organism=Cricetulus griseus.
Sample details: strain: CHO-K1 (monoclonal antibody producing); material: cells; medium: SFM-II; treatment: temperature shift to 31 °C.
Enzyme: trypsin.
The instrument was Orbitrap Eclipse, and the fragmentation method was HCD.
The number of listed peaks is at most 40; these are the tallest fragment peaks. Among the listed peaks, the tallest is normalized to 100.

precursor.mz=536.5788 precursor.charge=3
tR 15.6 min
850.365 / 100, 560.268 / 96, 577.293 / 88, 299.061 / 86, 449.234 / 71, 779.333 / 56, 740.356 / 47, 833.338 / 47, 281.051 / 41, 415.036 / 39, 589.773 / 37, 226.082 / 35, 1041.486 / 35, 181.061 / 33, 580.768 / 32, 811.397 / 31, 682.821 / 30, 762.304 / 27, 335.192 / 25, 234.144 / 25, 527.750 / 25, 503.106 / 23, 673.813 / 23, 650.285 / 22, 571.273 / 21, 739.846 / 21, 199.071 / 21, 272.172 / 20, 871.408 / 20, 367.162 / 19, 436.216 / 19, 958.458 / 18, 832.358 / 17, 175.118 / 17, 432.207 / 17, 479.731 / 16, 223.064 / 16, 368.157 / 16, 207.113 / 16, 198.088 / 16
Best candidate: ENSVHTEAYQNTSK
Confidence: 0.99
Chemical formula: C66H102N20O27
Bonds covered: 10 of 13
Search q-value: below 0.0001
Precursor neutral mass: 1606.715 Da
Stretches of unproven order: S3-V4, T6-E7, S13-K14
Fragment matches:
mz,ion
850.37,b8-H2O
560.27,y5-NH3
577.29,y5
449.23,y4
779.33,b7-H2O
740.36,y6
589.77,y10^2
226.08,b2-H2O
1041.49,y9
580.77,y10-H2O^2
811.40,y7
682.82,y12^2
335.19,y3
234.14,y2
673.81,y12-H2O^2
650.29,b6-H2O
739.85,y13^2
432.21,y4-NH3
368.16,int. HTE